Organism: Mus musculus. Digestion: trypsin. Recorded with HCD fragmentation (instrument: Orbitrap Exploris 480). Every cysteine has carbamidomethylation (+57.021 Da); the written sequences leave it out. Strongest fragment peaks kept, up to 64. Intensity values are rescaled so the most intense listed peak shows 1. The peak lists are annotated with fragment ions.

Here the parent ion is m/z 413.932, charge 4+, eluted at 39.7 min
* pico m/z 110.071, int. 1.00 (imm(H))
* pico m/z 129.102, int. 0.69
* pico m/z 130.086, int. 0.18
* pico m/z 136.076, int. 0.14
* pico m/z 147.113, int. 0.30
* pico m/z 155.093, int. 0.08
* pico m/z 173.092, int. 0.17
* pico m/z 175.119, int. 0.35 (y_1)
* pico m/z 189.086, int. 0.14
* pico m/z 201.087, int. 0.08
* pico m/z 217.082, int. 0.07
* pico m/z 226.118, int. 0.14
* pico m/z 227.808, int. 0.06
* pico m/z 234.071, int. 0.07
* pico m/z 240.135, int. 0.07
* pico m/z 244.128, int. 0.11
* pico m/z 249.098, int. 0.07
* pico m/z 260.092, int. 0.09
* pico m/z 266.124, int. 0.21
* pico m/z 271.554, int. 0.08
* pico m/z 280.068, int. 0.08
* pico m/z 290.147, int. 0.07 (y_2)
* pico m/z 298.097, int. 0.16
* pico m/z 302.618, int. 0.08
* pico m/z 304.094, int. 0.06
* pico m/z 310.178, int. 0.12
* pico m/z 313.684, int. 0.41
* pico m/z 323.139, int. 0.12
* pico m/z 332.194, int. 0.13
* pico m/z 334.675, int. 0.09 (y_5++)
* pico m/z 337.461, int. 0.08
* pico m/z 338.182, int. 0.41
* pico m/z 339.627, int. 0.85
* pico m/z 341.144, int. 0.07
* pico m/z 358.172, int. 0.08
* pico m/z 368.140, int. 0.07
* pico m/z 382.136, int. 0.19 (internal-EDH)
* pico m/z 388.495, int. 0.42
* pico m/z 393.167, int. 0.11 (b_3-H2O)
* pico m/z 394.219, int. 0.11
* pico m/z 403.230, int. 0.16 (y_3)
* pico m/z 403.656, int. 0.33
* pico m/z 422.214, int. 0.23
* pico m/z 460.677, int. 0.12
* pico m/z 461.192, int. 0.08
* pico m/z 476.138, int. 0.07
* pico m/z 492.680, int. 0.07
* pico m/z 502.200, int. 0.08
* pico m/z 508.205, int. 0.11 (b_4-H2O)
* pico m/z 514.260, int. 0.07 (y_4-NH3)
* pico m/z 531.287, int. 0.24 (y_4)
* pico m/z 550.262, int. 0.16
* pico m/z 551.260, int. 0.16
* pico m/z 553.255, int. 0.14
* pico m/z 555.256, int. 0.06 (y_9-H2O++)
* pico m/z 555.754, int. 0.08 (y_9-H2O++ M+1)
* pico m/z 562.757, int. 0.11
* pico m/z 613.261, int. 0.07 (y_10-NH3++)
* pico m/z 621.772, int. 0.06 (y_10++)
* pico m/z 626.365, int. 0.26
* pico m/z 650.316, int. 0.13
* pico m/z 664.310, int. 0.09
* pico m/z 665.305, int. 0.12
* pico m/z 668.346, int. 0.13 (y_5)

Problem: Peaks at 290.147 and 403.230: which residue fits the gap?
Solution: The peaks are 113.083 apart, matching leucine or isoleucine (L/I) with residue mass 113.084.

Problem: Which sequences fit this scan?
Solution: LCHDTNEDHQLDR
Estimated probability: 99%
Lower-ranked matches: n/a